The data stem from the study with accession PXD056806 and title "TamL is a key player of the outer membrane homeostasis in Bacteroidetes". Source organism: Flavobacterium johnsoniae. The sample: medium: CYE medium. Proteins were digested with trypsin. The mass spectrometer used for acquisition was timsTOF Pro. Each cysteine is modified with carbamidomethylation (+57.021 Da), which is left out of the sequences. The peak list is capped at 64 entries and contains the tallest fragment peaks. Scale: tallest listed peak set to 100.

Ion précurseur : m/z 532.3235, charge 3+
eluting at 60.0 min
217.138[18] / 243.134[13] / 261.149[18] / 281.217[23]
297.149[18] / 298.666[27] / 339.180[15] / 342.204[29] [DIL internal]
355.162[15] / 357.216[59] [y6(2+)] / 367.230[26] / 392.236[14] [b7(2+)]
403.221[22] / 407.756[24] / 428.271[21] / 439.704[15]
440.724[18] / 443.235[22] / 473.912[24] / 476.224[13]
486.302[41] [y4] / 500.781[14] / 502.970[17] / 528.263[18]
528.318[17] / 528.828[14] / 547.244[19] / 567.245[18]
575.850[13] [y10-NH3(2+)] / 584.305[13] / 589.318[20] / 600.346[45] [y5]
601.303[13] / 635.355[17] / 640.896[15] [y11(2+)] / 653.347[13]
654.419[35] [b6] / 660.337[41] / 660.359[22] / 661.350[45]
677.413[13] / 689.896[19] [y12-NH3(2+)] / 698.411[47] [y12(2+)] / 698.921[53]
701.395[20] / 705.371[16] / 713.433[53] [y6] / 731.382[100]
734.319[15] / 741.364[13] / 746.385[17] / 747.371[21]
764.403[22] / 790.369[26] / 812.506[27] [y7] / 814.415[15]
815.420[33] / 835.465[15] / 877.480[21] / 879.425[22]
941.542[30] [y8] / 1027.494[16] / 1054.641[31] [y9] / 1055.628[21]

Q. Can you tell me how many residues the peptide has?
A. Residues: 14.

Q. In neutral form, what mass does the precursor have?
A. 1593.949 Da, found by subtracting 1.00728 from the m/z and multiplying the difference by 3.

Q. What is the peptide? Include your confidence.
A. AKDILLEVLNKNPK (0.99)